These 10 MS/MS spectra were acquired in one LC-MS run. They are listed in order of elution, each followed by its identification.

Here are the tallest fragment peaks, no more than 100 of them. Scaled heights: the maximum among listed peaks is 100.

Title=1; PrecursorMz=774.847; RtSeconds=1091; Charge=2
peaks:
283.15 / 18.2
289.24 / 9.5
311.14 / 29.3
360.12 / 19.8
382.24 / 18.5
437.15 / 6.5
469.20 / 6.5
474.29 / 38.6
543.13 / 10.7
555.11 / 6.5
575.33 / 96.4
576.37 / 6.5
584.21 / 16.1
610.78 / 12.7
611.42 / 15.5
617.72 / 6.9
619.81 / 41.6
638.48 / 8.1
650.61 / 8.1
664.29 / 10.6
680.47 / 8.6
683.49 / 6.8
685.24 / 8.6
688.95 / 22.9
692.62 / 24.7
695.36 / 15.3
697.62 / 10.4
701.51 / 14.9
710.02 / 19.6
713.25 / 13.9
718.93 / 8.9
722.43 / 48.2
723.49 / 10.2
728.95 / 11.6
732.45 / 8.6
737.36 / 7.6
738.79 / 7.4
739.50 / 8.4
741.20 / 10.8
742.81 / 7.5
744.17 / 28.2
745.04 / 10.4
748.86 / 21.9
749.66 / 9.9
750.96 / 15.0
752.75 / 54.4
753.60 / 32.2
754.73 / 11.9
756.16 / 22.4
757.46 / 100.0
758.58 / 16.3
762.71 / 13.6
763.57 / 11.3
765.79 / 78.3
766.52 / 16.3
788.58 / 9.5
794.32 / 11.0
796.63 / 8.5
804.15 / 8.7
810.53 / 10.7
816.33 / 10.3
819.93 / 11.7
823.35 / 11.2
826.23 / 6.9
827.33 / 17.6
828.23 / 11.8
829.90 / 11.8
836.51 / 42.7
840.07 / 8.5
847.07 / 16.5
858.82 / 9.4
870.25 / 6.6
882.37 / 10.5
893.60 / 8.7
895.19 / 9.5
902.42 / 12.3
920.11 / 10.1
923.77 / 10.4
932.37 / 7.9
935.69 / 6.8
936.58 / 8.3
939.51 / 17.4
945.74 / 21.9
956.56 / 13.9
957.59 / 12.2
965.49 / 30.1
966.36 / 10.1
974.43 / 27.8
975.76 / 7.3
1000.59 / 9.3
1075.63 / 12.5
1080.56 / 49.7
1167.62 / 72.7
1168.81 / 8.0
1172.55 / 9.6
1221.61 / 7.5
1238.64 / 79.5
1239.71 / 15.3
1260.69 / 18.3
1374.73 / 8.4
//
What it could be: {"FYASDENFTNANR": "99%"}
Elemental formula: C67H93N19O24 | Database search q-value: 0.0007
Marked peaks:
289.24	y2
360.12	y3
474.29	y4
575.33	y5
722.43	y6
836.51	y7
965.49	y8
1080.56	y9
1167.62	y10
1238.64	y11
619.81	y11^2
701.51	y12^2
311.14	b2
382.24	b3
469.20	b4
584.21	b5
713.25	b6
827.33	b7
974.43	b8
1075.63	b9
1260.69	b11
1374.73	b12
1221.61	y11-17
695.36	b6-18
1172.55	b10-17
283.15	a2
765.79	parent-18^2
576.37	y5 M+1
723.49	y6 M+1
828.23	b7 M+1
966.36	y8 M+1
1168.81	y10 M+1
1239.71	y11 M+1

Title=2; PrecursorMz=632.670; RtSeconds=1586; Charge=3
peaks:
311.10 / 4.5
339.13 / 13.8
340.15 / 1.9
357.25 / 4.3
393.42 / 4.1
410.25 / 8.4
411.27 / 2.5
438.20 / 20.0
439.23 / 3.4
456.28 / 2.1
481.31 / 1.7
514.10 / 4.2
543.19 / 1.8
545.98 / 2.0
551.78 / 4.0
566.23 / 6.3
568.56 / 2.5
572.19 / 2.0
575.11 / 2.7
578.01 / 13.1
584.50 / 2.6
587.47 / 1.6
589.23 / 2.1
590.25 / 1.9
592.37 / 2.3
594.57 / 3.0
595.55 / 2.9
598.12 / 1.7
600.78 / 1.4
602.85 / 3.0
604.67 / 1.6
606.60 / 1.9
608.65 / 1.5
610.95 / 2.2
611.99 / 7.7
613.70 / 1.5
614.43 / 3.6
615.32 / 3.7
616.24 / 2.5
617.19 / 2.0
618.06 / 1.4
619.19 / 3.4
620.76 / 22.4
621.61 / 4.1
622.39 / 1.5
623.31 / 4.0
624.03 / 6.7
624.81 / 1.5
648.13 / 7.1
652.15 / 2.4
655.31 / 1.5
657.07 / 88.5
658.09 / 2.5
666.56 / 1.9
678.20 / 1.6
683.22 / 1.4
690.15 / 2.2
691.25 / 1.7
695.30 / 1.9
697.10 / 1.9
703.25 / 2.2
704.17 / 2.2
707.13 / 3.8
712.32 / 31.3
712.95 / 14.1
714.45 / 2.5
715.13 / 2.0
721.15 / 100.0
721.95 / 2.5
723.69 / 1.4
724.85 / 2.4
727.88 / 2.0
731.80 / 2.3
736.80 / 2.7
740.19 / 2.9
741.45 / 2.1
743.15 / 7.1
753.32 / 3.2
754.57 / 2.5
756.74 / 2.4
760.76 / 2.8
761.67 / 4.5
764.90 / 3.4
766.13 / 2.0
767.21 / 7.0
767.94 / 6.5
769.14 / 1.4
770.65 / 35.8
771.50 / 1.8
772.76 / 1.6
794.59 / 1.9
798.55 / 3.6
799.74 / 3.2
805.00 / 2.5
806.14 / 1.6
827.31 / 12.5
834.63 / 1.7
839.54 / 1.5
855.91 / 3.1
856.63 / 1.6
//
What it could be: {"ENLVQGTPTSLFYKNGK": "90%"}
Elemental formula: C85H134N22O27 | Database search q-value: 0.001
Marked peaks:
578.01	y10^2
657.07	y12^2
721.15	y13^2
770.65	y14^2
827.31	y15^2
357.25	b3
456.28	b4
339.13	b3-18
438.20	b4-18 or y12^3

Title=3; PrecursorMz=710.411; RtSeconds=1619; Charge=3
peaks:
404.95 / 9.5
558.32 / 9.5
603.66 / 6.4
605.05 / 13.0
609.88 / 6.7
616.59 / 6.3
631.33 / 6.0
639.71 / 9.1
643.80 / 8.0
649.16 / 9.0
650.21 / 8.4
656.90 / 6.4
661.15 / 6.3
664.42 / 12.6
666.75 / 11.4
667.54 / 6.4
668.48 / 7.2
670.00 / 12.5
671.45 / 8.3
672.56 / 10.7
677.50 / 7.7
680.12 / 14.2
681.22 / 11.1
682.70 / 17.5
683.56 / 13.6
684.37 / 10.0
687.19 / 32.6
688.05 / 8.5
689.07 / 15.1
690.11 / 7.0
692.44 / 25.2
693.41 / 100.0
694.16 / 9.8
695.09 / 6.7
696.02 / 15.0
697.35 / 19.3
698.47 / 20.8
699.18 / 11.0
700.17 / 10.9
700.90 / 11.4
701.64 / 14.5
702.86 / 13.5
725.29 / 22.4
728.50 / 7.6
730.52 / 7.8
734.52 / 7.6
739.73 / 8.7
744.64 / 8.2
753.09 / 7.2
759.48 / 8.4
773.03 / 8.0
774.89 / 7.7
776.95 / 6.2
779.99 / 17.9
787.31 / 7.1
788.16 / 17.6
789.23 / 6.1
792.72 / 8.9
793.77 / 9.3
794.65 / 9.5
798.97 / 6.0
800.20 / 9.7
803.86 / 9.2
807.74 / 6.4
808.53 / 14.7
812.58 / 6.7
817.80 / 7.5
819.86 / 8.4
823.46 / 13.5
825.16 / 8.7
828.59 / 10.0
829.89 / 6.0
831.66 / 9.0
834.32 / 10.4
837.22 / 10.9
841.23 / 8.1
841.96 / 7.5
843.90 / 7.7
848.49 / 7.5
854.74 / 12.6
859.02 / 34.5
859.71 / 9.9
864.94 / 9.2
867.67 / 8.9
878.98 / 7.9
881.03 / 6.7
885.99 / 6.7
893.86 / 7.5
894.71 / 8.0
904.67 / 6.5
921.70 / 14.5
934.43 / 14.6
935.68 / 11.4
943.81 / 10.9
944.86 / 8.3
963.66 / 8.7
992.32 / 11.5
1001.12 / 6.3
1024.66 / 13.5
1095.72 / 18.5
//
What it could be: {"KLNQAGIPVIATDHLLNSPK": "99%"}
Elemental formula: C95H161N27O28 | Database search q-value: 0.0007
Marked peaks:
671.45	y6
808.53	y7
1024.66	y9
1095.72	y10
605.05	y11^2
759.48	y14^2
788.16	y15^2
1001.12	y19^2
921.70	b9
943.81	b18^2
904.67	b9-17
992.32	b19^2 or y19-18^2

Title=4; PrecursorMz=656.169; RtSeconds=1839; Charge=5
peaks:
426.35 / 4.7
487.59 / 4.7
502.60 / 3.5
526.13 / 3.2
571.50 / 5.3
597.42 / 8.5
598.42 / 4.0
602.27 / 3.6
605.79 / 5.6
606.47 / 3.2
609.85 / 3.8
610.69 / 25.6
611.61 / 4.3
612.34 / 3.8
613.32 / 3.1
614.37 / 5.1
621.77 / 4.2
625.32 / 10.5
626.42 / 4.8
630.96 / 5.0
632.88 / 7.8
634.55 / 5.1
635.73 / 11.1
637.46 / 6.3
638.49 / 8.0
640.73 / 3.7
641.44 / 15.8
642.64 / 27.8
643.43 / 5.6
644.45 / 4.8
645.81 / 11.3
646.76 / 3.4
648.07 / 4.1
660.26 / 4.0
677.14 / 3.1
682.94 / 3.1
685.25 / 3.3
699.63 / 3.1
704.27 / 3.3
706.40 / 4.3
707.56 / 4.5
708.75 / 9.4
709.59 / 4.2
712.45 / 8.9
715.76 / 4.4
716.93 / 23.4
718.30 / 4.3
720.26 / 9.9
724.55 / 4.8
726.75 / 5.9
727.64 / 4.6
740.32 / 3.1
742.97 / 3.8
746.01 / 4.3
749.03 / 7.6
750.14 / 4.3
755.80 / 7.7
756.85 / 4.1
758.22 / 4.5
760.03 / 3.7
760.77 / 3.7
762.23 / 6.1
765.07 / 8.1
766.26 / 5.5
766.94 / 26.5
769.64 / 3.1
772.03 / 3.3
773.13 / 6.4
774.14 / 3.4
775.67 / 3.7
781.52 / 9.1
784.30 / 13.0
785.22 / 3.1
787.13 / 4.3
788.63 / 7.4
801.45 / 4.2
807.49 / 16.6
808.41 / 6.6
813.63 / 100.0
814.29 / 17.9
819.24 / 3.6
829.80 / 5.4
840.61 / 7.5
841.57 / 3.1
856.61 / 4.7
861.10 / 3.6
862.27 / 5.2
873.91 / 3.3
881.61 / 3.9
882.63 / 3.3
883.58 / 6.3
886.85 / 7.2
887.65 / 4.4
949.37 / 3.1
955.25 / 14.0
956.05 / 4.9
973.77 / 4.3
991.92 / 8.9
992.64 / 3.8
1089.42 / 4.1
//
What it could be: {"SQAKPEAKPTEKPINLEDQAKTELKEILK": "90%"}
Elemental formula: C144H246N38O48 | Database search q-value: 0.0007
Marked peaks:
973.77	y8
708.75	y12^2
991.92	y17^2
955.25	y25^3
641.44	b6
712.45	b7
840.61	b8
841.57	b8 M+1

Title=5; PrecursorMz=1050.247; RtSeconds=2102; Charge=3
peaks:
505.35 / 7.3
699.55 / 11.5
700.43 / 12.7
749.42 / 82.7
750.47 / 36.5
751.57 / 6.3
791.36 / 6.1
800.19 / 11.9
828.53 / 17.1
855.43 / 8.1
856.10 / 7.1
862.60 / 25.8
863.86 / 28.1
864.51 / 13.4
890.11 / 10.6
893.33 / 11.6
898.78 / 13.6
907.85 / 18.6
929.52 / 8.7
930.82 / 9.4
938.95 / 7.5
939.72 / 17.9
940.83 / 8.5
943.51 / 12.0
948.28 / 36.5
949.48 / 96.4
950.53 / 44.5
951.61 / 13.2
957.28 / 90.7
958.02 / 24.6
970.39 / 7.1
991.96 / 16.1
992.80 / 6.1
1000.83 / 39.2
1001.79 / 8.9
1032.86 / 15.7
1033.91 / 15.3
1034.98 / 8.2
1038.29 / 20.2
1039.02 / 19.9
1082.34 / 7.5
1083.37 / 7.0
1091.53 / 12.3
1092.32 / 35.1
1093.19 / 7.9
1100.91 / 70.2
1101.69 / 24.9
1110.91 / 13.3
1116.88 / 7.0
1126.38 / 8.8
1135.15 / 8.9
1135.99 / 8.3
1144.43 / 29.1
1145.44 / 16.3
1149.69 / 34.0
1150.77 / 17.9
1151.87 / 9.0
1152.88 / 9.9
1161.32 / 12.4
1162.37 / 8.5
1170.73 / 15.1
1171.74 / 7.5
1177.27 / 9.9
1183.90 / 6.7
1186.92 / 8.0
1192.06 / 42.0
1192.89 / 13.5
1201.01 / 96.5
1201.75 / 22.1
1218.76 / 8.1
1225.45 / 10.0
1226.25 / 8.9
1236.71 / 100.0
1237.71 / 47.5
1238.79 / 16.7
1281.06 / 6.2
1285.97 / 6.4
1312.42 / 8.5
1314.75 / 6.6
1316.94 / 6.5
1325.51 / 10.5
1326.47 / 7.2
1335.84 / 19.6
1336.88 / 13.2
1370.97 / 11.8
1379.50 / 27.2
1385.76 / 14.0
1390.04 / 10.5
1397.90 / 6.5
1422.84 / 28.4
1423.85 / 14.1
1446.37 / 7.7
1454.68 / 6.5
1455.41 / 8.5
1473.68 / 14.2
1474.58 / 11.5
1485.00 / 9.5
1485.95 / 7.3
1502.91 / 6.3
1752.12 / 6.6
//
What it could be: {"LKEEAEKTKINLSNQSVSTVSLPFLGMGK": "99%"}
Elemental formula: C138H234N36O45S | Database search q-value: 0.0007
Marked peaks:
505.35	y5
749.42	y7
862.60	y8
949.48	y9
1149.69	y11
1236.71	y12
1335.84	y13
1422.84	y14
1752.12	y17
1110.91	y21^2
1161.32	y22^2
1225.45	y23^2
1325.51	y25^2
1390.04	y26^2
700.43	b6
828.53	b7
929.52	b8
1170.73	b10
1397.90	b12
699.55	b12^2
1485.00	b13
800.19	b14^2
907.85	b16^2
957.28	b17^2
1000.83	b18^2
1100.91	b20^2
1144.43	b21^2
1201.01	b22^2
1379.50	b25^2
1473.68	b27^2
948.28	b17-18^2
1135.15	b21-18^2
750.47	y7 M+1
950.53	y9 M+1
1150.77	y11 M+1
1171.74	b10 M+1
1237.71	y12 M+1
1336.88	y13 M+1
1423.85	y14 M+1
1485.95	b13 M+1

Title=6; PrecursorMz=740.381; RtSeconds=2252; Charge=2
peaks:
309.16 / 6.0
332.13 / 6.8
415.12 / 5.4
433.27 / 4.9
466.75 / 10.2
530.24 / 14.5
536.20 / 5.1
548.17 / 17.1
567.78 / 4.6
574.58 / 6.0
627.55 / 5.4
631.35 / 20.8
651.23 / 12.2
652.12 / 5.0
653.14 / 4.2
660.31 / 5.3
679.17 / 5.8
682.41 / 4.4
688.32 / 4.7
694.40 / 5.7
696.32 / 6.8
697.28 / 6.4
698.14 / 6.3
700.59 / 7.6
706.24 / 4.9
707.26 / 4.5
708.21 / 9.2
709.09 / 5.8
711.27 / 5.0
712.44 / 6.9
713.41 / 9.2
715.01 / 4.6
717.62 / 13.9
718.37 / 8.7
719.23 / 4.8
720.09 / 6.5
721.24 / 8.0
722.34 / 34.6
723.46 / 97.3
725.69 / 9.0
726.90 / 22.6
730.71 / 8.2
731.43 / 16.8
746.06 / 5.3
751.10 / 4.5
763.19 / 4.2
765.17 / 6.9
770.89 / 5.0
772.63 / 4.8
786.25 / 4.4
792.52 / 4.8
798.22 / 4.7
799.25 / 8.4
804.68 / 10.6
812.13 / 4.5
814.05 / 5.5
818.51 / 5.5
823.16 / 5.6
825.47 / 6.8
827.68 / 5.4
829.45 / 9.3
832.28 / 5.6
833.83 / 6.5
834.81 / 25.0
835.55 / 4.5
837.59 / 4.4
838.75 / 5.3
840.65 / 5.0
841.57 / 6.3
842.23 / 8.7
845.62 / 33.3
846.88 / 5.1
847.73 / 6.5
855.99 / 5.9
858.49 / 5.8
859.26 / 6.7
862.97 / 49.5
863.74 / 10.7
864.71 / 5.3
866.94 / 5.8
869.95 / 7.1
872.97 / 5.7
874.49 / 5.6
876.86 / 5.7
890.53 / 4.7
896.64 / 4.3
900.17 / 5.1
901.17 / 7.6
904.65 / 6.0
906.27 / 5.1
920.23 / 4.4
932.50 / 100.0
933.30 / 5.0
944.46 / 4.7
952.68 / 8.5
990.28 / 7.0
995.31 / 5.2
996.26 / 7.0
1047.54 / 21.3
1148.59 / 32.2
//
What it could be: {"AFITDPIADM[Oxidation]LTR": "99%"}
Elemental formula: C65H106N16O21S | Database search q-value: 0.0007
Marked peaks:
536.20	y4
651.23	y5
722.34	y6
932.50	y8
466.75	y8^2
1047.54	y9
1148.59	y10
631.35	y11^2
332.13	b3
433.27	b4
548.17	b5
829.45	b8
944.46	b9
530.24	b5-18
731.43	parent-18^2
652.12	y5 M+1

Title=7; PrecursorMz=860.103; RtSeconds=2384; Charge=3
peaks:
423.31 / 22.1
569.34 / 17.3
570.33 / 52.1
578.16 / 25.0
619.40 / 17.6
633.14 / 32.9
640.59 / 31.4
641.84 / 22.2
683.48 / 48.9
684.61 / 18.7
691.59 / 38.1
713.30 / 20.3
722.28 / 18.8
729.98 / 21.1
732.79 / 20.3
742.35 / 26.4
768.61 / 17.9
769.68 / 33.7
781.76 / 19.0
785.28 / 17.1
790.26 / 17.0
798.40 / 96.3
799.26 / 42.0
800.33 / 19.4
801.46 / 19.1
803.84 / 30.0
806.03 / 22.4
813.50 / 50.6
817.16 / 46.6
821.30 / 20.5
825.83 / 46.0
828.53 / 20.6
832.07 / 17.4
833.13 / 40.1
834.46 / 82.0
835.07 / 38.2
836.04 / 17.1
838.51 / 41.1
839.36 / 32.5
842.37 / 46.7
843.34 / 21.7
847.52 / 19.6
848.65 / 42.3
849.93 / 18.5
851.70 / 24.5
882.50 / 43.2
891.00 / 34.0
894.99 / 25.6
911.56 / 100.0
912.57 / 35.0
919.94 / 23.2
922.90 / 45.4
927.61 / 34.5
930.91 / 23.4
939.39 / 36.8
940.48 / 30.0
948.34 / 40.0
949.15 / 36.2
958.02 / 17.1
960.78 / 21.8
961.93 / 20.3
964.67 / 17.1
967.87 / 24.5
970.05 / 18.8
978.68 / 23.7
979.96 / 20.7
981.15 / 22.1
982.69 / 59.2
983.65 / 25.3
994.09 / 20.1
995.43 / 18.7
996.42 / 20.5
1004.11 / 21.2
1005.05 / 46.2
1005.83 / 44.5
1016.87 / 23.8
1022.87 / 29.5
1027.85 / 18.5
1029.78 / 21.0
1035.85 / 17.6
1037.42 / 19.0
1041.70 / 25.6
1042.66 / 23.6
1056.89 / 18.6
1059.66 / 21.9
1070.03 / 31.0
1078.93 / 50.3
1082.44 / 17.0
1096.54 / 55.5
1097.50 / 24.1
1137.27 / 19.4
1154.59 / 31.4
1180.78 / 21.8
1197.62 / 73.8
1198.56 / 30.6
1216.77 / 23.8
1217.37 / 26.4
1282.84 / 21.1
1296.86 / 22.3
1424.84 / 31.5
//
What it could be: {"ANSDKIALNNIGAVTNALDLM[Oxidation]M[Oxidation]EK": "99%"}
Elemental formula: C107H184N30O39S2 | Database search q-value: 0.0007
Marked peaks:
423.31	y3
570.33	y4
683.48	y5
798.40	y6
911.56	y7
1096.54	y9
1197.62	y10
1424.84	y13
813.50	b8
927.61	b9
1041.70	b10
578.16	b11^2
1282.84	b13
641.84	b13^2
691.59	b14^2
834.46	b17^2
891.00	b18^2
1005.05	b20^2
1078.93	b21^2
1216.77	b23^2
769.68	y14^2 or y21^3
799.26	y6 M+1
912.57	y7 M+1
1097.50	y9 M+1
1198.56	y10 M+1

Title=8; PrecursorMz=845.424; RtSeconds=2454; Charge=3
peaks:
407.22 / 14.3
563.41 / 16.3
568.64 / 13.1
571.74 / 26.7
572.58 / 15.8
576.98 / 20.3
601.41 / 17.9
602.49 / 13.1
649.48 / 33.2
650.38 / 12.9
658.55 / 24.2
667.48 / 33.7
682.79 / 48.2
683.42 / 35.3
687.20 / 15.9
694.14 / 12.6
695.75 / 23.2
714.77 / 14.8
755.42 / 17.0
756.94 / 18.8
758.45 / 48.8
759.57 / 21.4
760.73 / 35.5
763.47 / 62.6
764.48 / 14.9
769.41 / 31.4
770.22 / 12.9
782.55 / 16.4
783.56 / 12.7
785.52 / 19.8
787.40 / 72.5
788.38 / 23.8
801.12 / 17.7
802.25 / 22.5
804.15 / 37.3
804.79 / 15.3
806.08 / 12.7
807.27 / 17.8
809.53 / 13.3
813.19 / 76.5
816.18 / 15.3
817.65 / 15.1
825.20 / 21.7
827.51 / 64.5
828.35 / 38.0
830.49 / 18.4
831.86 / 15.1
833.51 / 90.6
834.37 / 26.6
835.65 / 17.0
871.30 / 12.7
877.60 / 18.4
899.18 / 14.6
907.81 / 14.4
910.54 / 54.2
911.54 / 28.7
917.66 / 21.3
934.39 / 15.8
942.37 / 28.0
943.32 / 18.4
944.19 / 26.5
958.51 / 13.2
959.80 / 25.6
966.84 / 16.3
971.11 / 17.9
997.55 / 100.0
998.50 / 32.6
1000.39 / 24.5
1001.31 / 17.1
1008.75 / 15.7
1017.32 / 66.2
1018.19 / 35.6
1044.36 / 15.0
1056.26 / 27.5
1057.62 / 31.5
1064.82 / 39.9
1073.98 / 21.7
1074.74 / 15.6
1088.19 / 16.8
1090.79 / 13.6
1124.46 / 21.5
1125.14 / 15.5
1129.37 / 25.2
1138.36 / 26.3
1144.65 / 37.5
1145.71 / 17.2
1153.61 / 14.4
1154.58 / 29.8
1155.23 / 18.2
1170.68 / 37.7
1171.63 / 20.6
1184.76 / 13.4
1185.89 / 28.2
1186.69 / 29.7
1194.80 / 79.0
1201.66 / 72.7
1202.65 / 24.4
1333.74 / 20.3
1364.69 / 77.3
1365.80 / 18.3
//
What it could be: {"LIDKSSNNQGIYGFSFNNQFLK": "99%"}
Elemental formula: C115H172N30O35 | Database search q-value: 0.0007
Marked peaks:
407.22	y3
649.48	y5
763.47	y6
910.54	y7
997.55	y8
1144.65	y9
1201.66	y10
1364.69	y11
682.79	y11^2
1154.58	y20^2
758.45	b7
1057.62	b10
1170.68	b11
1333.74	b12
667.48	b12^2
769.41	b14^2
813.19	b15^2
1064.82	b19^2
1138.36	b20^2
1194.80	b21^2
804.15	b15-18^2
650.38	y5 M+1
759.57	b7 M+1
764.48	y6 M+1
911.54	y7 M+1
998.50	y8 M+1
1145.71	y9 M+1
1171.63	b11 M+1
1202.65	y10 M+1
1365.80	y11 M+1

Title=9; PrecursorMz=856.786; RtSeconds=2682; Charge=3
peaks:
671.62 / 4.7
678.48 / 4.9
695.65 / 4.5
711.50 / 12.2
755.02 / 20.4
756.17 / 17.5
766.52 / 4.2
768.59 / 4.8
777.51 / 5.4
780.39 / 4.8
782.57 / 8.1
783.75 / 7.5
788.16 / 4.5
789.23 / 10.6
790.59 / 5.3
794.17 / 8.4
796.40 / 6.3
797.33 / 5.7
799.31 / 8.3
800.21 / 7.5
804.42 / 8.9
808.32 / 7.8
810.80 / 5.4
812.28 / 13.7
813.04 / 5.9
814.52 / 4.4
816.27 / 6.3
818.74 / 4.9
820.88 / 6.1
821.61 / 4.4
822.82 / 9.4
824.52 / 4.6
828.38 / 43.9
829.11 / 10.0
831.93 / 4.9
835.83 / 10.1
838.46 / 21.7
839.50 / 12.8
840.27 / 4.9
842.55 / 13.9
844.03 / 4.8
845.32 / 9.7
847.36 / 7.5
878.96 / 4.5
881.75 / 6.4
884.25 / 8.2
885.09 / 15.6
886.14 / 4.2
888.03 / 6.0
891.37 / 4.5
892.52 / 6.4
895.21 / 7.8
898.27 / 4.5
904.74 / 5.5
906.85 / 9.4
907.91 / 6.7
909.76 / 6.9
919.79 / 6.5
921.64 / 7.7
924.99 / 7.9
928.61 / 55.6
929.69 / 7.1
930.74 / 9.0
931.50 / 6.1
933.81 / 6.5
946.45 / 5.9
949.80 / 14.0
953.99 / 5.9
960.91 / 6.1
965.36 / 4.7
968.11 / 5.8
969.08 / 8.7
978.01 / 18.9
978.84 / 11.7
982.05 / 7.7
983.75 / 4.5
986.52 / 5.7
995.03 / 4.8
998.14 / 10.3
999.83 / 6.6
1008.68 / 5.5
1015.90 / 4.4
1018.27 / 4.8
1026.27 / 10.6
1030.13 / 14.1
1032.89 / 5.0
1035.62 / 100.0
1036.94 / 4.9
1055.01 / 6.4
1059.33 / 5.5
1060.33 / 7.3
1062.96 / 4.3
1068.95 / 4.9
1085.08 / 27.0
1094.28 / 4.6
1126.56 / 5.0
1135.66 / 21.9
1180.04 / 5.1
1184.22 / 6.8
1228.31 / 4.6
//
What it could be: {"LGQTVDVSIFSPGEFVDVTGTSKGK": "99%"}
Elemental formula: C114H182N28O39 | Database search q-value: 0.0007
Marked peaks:
678.48	y7
777.51	y8
892.52	y9
711.50	y14^2
755.02	y15^2
828.38	y16^2
885.09	y17^2
928.61	y18^2
978.01	y19^2
1035.62	y20^2
1085.08	y21^2
1135.66	y22^2

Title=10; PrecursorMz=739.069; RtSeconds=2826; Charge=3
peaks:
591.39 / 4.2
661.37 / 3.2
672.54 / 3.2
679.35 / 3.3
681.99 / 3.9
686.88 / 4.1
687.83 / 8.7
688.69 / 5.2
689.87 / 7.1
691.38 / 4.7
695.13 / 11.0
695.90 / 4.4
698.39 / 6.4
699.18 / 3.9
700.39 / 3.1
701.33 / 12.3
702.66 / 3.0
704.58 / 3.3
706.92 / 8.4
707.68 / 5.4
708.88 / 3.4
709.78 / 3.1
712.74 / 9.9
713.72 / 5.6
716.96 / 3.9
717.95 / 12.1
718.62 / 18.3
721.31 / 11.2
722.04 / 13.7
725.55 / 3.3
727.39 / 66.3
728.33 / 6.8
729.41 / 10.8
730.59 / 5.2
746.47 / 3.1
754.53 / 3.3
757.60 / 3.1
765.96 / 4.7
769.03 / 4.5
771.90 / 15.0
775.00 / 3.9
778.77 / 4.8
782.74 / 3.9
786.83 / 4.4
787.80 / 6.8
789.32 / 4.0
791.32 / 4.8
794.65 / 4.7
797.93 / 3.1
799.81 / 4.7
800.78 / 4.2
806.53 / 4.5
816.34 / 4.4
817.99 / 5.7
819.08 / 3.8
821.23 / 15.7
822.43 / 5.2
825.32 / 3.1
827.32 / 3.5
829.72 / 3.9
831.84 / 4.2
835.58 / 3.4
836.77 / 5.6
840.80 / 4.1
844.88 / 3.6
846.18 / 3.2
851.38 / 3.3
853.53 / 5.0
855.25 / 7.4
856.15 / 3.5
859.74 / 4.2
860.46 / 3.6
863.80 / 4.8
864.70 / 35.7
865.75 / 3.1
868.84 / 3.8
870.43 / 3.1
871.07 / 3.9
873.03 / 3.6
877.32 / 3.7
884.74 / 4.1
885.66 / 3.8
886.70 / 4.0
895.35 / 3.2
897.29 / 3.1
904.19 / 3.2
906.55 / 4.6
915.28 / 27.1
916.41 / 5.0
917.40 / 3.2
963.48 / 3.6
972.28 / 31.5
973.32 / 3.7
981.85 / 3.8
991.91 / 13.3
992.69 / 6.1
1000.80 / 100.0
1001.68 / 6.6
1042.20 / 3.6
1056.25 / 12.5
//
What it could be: {"NTGNTSVQIALLTEDIERLK": "90%"}
Elemental formula: C94H163N27O34 | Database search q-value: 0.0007
Marked peaks:
771.90	y13^2
821.23	y14^2
864.70	y15^2
972.28	y17^2
1000.80	y18^2
701.33	y19^3
722.04	b14^2
915.28	y16^2 or b9

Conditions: Organisms in this study: Mesomycoplasma hyopneumoniae J and Mesomycoplasma hyopneumoniae 7448. The sample: strain: 7448; treatment: control (no stress). Protease: trypsin. Fragment spectra were generated by CID and measured on LTQ Orbitrap Elite. Fragment masses are of low resolution, good to about 0.5 m/z.